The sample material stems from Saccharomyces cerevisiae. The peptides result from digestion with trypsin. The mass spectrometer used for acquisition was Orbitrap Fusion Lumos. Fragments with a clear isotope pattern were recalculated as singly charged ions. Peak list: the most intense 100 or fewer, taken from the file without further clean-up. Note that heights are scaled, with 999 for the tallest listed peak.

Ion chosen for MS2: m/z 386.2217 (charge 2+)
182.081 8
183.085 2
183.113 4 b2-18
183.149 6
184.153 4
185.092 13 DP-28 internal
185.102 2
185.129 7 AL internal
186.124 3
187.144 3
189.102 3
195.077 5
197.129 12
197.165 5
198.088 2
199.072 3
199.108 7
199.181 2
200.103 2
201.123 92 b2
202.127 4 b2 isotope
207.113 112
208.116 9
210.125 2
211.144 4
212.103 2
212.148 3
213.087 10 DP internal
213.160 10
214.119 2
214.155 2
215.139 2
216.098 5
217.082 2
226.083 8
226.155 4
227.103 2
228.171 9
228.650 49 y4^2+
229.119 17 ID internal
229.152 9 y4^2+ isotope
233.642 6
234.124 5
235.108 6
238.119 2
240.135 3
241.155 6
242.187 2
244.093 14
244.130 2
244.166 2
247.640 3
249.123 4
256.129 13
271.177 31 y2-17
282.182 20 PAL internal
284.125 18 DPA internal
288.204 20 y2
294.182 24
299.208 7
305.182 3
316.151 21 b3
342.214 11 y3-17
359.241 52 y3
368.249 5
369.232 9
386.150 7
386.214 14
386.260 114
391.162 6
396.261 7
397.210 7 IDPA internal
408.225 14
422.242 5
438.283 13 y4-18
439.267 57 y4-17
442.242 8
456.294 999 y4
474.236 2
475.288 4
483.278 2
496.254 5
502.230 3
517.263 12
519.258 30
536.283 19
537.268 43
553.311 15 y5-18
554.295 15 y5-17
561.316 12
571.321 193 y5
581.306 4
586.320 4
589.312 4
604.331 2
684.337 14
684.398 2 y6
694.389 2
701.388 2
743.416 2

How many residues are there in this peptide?
Residue count: 7.

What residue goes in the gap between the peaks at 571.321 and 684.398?
A difference of 113.077 is observed; it matches leucine or isoleucine (L/I), residue mass 113.084.

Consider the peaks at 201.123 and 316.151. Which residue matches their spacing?
Gap of 115.028 observed, consistent with residue mass 115.027 for aspartate (D).

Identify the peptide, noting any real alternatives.
SIDPALR
Conf.: 0.99

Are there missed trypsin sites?
Missed cleavages: none.